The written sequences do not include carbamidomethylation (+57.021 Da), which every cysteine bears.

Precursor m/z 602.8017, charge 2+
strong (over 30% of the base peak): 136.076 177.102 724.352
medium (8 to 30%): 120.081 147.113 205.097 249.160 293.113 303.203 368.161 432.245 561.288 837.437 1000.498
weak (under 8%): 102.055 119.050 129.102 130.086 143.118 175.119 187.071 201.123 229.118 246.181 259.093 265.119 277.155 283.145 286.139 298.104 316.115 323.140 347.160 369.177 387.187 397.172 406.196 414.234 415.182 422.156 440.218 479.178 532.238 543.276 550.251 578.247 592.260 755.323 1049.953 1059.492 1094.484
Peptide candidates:
1. GFYIYQ(deam)EGVK 99%
PTMs: deamidation on Q6; Molecular formula: C58H81N11O17; Bonds covered: 8 of 9; From protein: Trifunctional enzyme subunit alpha, mitochondrial (HADHA, P40939); Species: Homo sapiens; Neutral mass: 1203.589 Da; Order not fixed by the main ion series: G1-F2
Fragment matches: 102.055 [E immonium], 120.081 [F immonium], 129.102 [y1-H2O], 130.086 [y1-NH3], 136.076 [Y immonium], 147.113 [y1], 177.102 [a2], 187.071 [internal-EG], 205.097 [b2], 246.181 [y2], 249.160 [internal-YI-CO], 259.093 [internal-Q(deam)E], 265.119 [internal-YQ(deam)-CO], 277.155 [internal-YI], 286.139 [internal-EGV], 293.113 [internal-YQ(deam)], 298.104 [internal-Q(deam)EG-H2O], 303.203 [y3], 316.115 [internal-Q(deam)EG], 368.161 [b3], 406.196 [internal-IYQ(deam)], 414.234 [y4-H2O], 415.182 [internal-Q(deam)EGV], 422.156 [internal-YQ(deam)E], 432.245 [y4], 440.218 [internal-YIY], 479.178 [internal-YQ(deam)EG], 543.276 [y5-H2O], 561.288 [y5], 724.352 [y6], 837.437 [y7], 1000.498 [y8]

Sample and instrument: The sample was sourced from Homo sapiens. Recorded for this sample: clinical group: histologically normal; time: adult; material: heart; extract: basic reversed-phase peptide fractionation; method: basic reversed-phase fractionation, LTQ Orbitrap Velos; fraction: 04. Peptides were generated by digestion with trypsin. How were the ions fragmented? By HCD.